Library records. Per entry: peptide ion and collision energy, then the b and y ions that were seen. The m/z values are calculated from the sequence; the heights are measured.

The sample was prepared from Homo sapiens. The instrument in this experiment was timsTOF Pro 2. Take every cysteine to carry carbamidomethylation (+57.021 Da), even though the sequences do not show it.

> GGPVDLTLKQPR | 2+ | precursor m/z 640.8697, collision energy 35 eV
(400.23 14) "y3"
(528.33 31) "y4"
(640.33 69) "b7"
(641.41 100) "y5"
(742.46 34) "y6"
(855.54 52) "y7"
(970.57 82) "y8"
(1069.64 37) "y9"

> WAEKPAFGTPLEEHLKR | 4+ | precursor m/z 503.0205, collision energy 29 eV
(303.21 46) "y2"
(341.70 51) "y5++"
(416.30 54) "y3"
(511.29 61) "y8++"
(553.36 52) "y4"
(561.82 76) "y9++"
(682.40 100) "y5"
(683.35 51) "b6"
(699.38 54) "y12++"
(747.91 28) "y13++"
(811.44 47) "y6"
(1021.58 11) "y8"
(1179.65 13) "y10"
(1326.72 27) "y11"

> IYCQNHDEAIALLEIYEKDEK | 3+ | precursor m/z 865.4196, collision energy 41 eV
(276.16 12) "y2"
(391.18 10) "y3"
(437.19 28) "b3"
(462.74 65) "y7++"
(519.28 41) "y4"
(527.26 100) "y8++"
(530.71 40) "b8++"
(566.23 28) "b9++"
(583.80 46) "y9++"
(622.77 46) "b10++"
(640.34 48) "y10++"
(648.32 38) "y5"
(658.29 11) "b11++"
(675.86 12) "y11++"
(714.83 44) "b12++"
(811.38 10) "y6"
(835.90 10) "b14++"
(924.47 57) "y7"
(1015.51 72) "y17++"
(1053.51 22) "y8"
(1060.42 24) "b8"
(1131.45 11) "b9"
(1159.55 73) "y19++"
(1160.05 44) "b19++"
(1166.59 10) "y9"
(1224.57 49) "b20++"
(1241.08 29) "y20++"
(1244.54 11) "b10"
(1279.68 58) "y10"
(1315.57 34) "b11"
(1428.66 12) "b12"
(1541.74 38) "b13"

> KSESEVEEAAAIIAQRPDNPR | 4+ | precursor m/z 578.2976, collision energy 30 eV
(345.18 15) "b3"
(386.21 65) "y3"
(432.21 35) "b4"
(441.73 22) "y7++"
(459.71 14) "b8++"
(477.25 19) "y8++"
(533.79 100) "y9++"
(561.25 26) "b5"
(566.26 23) "b11++"
(590.33 47) "y10++"
(598.29 11) "y5"
(625.85 61) "y11++"
(660.32 23) "b6"
(661.37 40) "y12++"
(696.89 50) "y13++"
(761.41 29) "y14++"
(789.36 25) "b7"
(918.41 27) "b8"
(953.49 24) "y8"
(989.44 15) "b9"
(1060.48 5) "b10"
(1131.52 14) "b11"

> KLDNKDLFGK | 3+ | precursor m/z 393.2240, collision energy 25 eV
(204.13 61) "y2"
(351.20 62) "y3"
(357.21 17) "b3"
(414.23 38) "b7++"
(464.29 69) "y4"
(471.26 12) "b4"
(516.28 48) "b9++"
(579.31 100) "y5"
(599.35 13) "b5"
(714.38 74) "b6"
(821.45 38) "y7"

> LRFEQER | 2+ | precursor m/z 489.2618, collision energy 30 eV
(270.19 12) "b2"
(432.22 100) "y3"
(546.30 48) "b4"
(561.26 94) "y4"
(674.36 40) "b5"
(708.33 96) "y5"
(803.40 19) "b6"

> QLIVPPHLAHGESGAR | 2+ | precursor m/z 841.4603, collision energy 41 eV
(355.23 100) "b3"
(390.21 37) "y4"
(454.30 15) "b4"
(713.33 18) "y7"
(1228.62 78) "y12"
(1440.77 35) "y14"

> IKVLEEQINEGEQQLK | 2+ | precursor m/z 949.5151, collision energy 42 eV
(242.19 53) "b2"
(341.25 60) "b3"
(388.26 73) "y3"
(454.34 19) "b4"
(516.31 100) "y4"
(583.38 37) "b5"
(645.36 72) "y5"
(702.38 15) "y6"
(712.42 52) "b6"
(831.42 13) "y7"
(840.48 57) "b7"
(945.46 93) "y8"
(953.57 85) "b8"
(1058.55 27) "y9"
(1186.61 41) "y10"
(1196.65 36) "b10"
(1315.65 52) "y11"
(1382.72 29) "b12"
(1444.69 51) "y12"
(1557.78 27) "y13"
(1638.83 13) "b14"

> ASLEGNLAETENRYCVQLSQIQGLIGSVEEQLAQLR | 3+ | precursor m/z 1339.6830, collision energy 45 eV
(288.20 40) "y2"
(416.26 57) "y3"
(487.30 82) "y4"
(728.41 42) "y13++"
(728.44 17) "y6"
(986.53 43) "y8"
(1172.63 17) "y10"
(1189.08 38) "b21++"
(1229.65 22) "y11"
(1235.16 100) "y22++"
(1394.74 23) "y24++"